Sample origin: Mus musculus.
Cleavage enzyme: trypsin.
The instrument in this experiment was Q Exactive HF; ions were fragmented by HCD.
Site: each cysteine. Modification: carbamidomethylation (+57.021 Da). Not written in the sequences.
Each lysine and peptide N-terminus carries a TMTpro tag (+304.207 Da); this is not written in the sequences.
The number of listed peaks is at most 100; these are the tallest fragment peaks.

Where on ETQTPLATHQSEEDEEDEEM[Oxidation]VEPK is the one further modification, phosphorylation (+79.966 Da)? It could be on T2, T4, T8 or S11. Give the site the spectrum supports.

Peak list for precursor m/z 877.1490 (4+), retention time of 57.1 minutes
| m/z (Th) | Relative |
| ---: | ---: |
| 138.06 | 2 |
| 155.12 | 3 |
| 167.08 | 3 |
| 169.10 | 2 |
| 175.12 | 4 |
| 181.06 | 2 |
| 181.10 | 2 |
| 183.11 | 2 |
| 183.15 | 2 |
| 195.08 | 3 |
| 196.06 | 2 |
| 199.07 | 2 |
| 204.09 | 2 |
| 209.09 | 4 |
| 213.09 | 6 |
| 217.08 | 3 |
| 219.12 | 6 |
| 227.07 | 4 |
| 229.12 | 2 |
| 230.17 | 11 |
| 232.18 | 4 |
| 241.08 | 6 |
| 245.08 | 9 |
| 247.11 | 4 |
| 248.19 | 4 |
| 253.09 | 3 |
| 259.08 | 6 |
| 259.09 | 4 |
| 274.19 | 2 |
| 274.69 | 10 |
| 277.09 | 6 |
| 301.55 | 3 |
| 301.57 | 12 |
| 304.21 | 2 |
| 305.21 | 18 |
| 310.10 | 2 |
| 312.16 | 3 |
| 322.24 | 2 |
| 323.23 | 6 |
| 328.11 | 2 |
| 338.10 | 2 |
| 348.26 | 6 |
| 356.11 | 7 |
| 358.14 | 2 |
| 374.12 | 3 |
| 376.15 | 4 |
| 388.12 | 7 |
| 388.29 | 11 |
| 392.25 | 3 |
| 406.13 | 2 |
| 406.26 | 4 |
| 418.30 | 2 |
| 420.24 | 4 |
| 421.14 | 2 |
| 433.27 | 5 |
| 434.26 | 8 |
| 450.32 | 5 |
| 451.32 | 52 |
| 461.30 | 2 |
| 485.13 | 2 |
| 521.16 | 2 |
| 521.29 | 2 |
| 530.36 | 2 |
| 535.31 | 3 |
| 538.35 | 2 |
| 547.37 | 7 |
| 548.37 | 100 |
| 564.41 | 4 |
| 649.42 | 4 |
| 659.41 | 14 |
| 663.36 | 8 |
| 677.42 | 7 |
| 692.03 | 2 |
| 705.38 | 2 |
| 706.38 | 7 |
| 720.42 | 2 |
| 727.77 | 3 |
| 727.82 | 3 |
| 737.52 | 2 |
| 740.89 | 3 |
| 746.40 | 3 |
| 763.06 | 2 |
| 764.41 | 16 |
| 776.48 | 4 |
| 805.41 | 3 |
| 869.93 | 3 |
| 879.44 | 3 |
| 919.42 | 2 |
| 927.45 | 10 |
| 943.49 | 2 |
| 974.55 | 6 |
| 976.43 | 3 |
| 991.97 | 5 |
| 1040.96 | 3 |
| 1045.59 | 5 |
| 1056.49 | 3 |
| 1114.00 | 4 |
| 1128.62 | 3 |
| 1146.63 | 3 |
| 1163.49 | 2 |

The site that agrees with b10^2 at 706.38 and b8 at 1146.63 is S11 and not T8. There is a fit between b10^2 at 706.38, b4 at 764.41 and b6 at 974.55 and S11, and none between b10^2 at 706.38, b4 at 764.41 and b6 at 974.55 and T4. Judged by b3 at 663.36, b10^2 at 706.38 and b4 at 764.41, the fit is to S11 and not to T2. The modification lies on S11, hence ETQTPLATHQS[Phospho]EEDEEDEEM[Oxidation]VEPK.

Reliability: 0.98
Fragment ions: 451.32 -> y1, 548.37 -> y2, 274.69 -> y2^2, 677.42 -> y3, 776.48 -> y4, 434.26 -> b1, 535.31 -> b2, 663.36 -> b3, 764.41 -> b4, 974.55 -> b6, 1045.59 -> b7, 1146.63 -> b8, 706.38 -> b10^2, 976.43 -> b14^2, 1040.96 -> b15^2, 530.36 -> y2-H2O, 659.41 -> y3-H2O, 746.40 -> b4-H2O, 1128.62 -> b8-H2O, 740.89 -> b11-H3PO4^2, 805.41 -> b12-H3PO4^2, 869.93 -> b13-H3PO4^2, 927.45 -> b14-H3PO4^2, 991.97 -> b15-H3PO4^2, 1056.49 -> b16-H3PO4^2, 1114.00 -> b17-H3PO4^2, 406.26 -> a1, 217.08 -> ED-CO internal, 219.12 -> M[Oxidation]V-CO internal, 227.07 -> ED-H2O internal, 229.12 -> VE internal, 241.08 -> EE-H2O internal, 245.08 -> ED internal, 247.11 -> M[Oxidation]V internal, 259.08 -> EM[Oxidation]-H2O internal, 259.09 -> EE internal, 277.09 -> EM[Oxidation] internal, 356.11 -> EED-H2O internal, 358.14 -> EM[Oxidation]V-H2O internal, 374.12 -> EED internal, 376.15 -> EM[Oxidation]V internal, 388.12 -> EEM[Oxidation]-H2O internal, 406.13 -> EEM[Oxidation] internal, 521.16 -> DEEM[Oxidation] internal, 305.21 -> intact tag